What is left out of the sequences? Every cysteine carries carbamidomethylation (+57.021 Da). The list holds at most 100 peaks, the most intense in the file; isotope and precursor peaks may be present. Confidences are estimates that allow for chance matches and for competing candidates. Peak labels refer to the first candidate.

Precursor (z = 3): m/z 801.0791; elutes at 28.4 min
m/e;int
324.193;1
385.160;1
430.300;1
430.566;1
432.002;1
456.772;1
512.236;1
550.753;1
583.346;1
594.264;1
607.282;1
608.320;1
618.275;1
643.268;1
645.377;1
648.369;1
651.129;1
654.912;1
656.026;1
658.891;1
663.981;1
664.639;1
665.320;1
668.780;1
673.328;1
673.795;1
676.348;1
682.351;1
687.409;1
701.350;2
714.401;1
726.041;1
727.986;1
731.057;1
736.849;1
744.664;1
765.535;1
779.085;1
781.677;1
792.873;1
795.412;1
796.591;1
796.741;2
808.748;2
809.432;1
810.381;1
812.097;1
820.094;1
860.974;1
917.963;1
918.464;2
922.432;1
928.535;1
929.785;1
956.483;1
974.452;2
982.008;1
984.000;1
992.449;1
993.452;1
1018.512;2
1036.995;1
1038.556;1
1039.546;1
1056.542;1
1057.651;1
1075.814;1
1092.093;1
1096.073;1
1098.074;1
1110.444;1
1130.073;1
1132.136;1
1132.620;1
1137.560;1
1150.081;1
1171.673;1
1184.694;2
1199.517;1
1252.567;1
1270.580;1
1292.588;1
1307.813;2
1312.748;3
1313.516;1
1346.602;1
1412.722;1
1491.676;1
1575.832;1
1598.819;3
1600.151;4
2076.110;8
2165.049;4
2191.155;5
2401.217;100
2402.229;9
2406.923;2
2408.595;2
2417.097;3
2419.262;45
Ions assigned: 430.300 = y4, 687.409 = y6 +EQ, 928.535 = y8 +QL, 1184.694 = y10 +QK, 1312.748 = y11 +Q, 714.401 = y12²⁺ +D, 917.963 = y15²⁺ +DYE, 982.008 = y16²⁺ +K, 2076.110 = y17 +L, 1038.556 = y17²⁺, 2191.155 = y18 +D, 1096.073 = y18²⁺, 682.351 = b6, 974.452 = b8 +YE, 922.432 = b15²⁺, 648.369 = y11-NH3²⁺, 665.320 = b6-NH3, 1199.517 = b10-H2O, 792.873 = b13-NH3²⁺, 795.412 = precursor-NH3³⁺
Top hit: [-18.0106]-EVDLKDYEDQQKQLEQVIAK 35%

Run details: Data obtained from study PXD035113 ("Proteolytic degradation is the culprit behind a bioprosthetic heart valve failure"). The sample is from Homo sapiens. The proteins were cleaved with trypsin. Acquisition instrument: maXis.